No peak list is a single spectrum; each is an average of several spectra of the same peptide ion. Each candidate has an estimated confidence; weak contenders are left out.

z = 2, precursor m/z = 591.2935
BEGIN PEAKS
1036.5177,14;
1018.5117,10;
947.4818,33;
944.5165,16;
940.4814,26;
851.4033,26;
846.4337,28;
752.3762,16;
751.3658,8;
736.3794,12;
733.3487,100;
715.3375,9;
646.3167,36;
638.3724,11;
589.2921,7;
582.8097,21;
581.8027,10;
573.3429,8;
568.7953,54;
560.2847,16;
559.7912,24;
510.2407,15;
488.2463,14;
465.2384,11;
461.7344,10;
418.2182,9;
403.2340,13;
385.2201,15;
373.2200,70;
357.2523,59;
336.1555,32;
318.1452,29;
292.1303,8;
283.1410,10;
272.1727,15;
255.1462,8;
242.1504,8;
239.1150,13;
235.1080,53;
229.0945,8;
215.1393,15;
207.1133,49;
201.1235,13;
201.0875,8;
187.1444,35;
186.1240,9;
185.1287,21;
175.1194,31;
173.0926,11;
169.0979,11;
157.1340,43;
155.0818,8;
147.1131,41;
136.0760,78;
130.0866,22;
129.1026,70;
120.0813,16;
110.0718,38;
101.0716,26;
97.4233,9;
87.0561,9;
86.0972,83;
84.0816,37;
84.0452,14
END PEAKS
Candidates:
* YATLSGTN(+0.98)TPR	0.99
Mods: deamidation on N8
Calculated monoisotopic mass: 1180.5724 Da
Cleavages seen: 10 of 10
Protein match: Dipeptidyl carboxypeptidase (dcp, P24171)
Fragment assignments: 86.0972 (imm(L/I)), 136.0760 (imm(Y)), 155.0818 (int AT-H2O), 173.0926 (int AT), 175.1194 (y1), 187.1444 (int TL-CO), 201.1235 (int LS), 207.1133 (a2), 215.1393 (int TL), 235.1080 (b2), 255.1462 (y2-NH3), 272.1727 (y2), 318.1452 (b3-H2O), 336.1555 (b3), 373.2200 (y3), 465.2384 (y9-H2O^2+), 488.2463 (y4), 589.2921 (y5), 646.3167 (y6), 715.3375 (y7-H2O), 733.3487 (y7), 846.4337 (y8), 947.4818 (y9), 1018.5117 (y10)

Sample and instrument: In terms of species, the sample is from Escherichia coli. Fragmented using HCD.